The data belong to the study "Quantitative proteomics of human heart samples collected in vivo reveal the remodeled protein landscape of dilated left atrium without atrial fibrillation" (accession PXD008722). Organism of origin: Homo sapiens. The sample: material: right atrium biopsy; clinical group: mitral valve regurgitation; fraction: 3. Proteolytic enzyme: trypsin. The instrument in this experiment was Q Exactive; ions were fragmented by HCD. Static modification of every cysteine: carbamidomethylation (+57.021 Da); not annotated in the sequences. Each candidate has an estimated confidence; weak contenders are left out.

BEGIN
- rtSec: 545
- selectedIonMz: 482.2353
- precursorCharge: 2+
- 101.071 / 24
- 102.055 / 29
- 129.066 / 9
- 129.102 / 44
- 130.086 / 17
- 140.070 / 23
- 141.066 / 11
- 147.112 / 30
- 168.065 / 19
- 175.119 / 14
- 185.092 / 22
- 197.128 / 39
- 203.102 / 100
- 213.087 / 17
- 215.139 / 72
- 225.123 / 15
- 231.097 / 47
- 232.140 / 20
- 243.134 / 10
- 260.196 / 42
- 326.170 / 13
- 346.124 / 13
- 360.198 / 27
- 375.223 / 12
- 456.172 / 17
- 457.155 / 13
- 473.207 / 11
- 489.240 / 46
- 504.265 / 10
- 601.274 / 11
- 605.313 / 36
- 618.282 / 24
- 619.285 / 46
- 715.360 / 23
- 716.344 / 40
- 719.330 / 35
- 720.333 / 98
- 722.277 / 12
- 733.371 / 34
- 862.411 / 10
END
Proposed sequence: TEQTEDLK
Estimated probability: 0.99
Competing matches: n/a
Modified residues: none | Mass error: +0.4 ppm | Intensity explained: 46% | Protein match: Serine/threonine-protein phosphatase CPPED1 (CPPED1, Q9BRF8) | Protein's organism: Homo sapiens | Order not shown by the fragments: none
Marked peaks: a2 (203.102), b2 (231.097), y1-H2O (129.102), y2 (260.196), y6-NH3 (716.344), y5 (605.313), y6 (733.371), y1 (147.112), Imm-E (102.055), Imm-Q (101.071), y6-H2O (715.360), b2-H2O (213.087), y1-NH3 (130.086), int(TED) (346.124), y3 (375.223), y7 (862.411), y4 (504.265)